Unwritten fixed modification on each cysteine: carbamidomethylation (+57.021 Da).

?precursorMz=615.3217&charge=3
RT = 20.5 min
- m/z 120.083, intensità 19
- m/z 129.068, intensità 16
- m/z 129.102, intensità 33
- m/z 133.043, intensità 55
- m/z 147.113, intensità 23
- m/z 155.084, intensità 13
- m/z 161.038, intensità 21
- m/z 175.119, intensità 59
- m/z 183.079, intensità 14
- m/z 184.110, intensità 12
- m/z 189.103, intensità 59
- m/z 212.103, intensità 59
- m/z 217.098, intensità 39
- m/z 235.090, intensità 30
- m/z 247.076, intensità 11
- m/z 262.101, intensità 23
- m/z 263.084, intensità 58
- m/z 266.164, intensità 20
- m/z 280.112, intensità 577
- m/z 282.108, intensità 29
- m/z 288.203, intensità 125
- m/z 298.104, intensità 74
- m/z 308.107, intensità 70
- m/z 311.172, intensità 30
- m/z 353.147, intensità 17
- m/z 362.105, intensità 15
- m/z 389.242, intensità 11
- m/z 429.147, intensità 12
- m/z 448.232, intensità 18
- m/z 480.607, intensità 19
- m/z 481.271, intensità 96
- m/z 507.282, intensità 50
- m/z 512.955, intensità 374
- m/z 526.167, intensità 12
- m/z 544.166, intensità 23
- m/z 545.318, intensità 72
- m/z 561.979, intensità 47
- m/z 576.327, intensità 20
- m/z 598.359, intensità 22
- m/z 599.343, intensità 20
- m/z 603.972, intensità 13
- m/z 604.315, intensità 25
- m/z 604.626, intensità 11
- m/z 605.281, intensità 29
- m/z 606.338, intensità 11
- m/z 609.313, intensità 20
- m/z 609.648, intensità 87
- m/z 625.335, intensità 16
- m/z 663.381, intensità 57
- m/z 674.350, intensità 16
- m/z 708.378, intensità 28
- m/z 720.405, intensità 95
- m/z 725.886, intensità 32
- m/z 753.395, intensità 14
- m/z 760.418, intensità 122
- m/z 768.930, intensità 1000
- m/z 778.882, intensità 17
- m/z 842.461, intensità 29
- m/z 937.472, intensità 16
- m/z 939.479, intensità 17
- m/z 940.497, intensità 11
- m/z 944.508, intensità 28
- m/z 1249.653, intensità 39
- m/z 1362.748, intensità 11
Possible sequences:
  CFPNVHKPRPHGELR (0.99)
Modifications: only the fixed ones | Chemical formula: C81H126N28O20S | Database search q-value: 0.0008 | From protein: Hephaestin (cp, A0A8C4EIT7) | Protein positions: 361-375 | Protein's organism: Dicentrarchus labrax | Measured neutral mass: 1842.943 Da | Order not shown by the fragments: V5-H6, P8-R9, P10-E13
Annotation:
ion	m/z
y(1)	175.119
y(2)	288.203
y(6)	708.378
y(8)²⁺	481.271
y(9)²⁺	545.318
y(11)²⁺	663.381
y(12)²⁺	720.405
y(12)³⁺	480.607
y(13)²⁺	768.930
y(13)³⁺	512.955
y(14)²⁺	842.461
y(14)³⁺	561.979
b(2)	308.107
b(13)²⁺	778.882
y(8)-NH3	944.508
y(13)-NH3²⁺	760.418
a(1)	133.043
a(2)	280.112
prec-H2O³⁺	609.313
prec-NH3³⁺	609.648
int. PN-CO	184.110
int. PN	212.103
int. PNV	311.172
int. PNVH	448.232
int. PNVHK	576.327
immonium F	120.083

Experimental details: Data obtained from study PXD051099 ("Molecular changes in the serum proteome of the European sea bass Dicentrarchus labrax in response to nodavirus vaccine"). The sample material stems from Dicentrarchus labrax. Recorded for this sample: material: blood serum. The proteins were cleaved with trypsin. The instrument in this experiment was Orbitrap Exploris 480.